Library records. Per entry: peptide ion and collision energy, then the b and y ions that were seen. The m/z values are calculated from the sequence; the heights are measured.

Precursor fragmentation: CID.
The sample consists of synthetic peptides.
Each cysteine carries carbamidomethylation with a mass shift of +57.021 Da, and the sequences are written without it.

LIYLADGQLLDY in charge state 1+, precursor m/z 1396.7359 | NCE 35
503.323|2.0 b4; 574.360|4.0 b5; 689.387|9.0 b6; 708.356|3.0 y6; 746.408|3.0 b7; 823.383|5.0 y7; 874.467|46.0 b8; 894.420|9.0 y8; 987.551|100.0 b9; 1007.504|8.0 y9;
1100.635|94.0 b10; 1170.568|24.0 y10; 1215.662|79.0 b11

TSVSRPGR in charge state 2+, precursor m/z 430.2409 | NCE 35
175.119|44.0 y1; 189.087|21.0 b2; 232.140|3.0 y2; 243.151|6.0 y4^2; 266.148|1.0 b5^2; 286.667|32.0 y5^2; 288.155|7.0 b3; 314.674|5.0 b6^2; 329.193|100.0 y3; 336.201|36.0 y6^2;
343.185|12.0 b7^2; 375.187|9.0 b4; 379.717|36.0 y7^2; 485.294|6.0 y4; 531.289|52.0 b5; 572.326|30.0 y5; 671.395|8.0 y6; 685.363|24.0 b7

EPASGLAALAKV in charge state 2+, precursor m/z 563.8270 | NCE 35
227.103|29.0 b2; 246.181|14.0 y2; 298.140|23.0 b3; 317.218|18.0 y3; 343.234|2.0 y7^2; 371.745|4.0 y8^2; 385.172|9.0 b4; 415.261|4.0 y9^2; 430.302|22.0 y4; 442.193|8.0 b5;
450.779|8.0 y10^2; 499.306|10.0 y11^2; 501.340|25.0 y5; 505.287|91.0 b11^2; 555.277|73.0 b6; 572.377|19.0 y6; 626.314|11.0 b7; 685.461|12.0 y7; 697.352|28.0 b8; 742.482|27.0 y8;
810.436|33.0 b9; 829.514|37.0 y9; 881.473|59.0 b10; 900.551|100.0 y10; 997.604|2.0 y11; 1009.568|16.0 b11

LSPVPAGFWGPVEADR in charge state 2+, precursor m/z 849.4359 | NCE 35
361.183|2.0 y3; 397.245|10.0 b4; 490.226|2.0 y4; 565.334|2.0 b6; 622.356|2.0 b7; 651.317|100.0 y12^2; 686.347|6.0 y6; 743.368|19.0 y7; 749.378|95.0 y14^2; 769.424|7.0 b8;
792.894|7.0 y15^2; 929.448|17.0 y8; 955.504|8.0 b9; 1012.525|3.0 b10; 1076.516|6.0 y9; 1133.537|10.0 y10; 1204.575|3.0 y11; 1208.646|2.0 b12; 1301.627|95.0 y12; 1337.689|2.0 b13;
1400.696|1.0 y13; 1497.749|2.0 y14; 1523.753|2.0 b15

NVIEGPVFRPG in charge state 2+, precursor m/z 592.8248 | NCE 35
173.092|6.0 y2; 214.119|26.0 b2; 327.203|46.0 b3; 329.193|21.0 y3; 365.206|7.0 y7^2; 429.727|2.0 y8^2; 456.245|36.0 b4; 476.262|34.0 y4; 486.269|79.0 y9^2; 506.782|31.0 b9^2;
513.267|23.0 b5; 535.803|9.0 y10^2; 555.309|6.0 b10^2; 575.330|36.0 y5; 672.383|51.0 y6; 709.388|14.0 b7; 729.404|87.0 y7; 856.456|16.0 b8; 858.447|95.0 y8; 971.531|100.0 y9;
1012.557|43.0 b9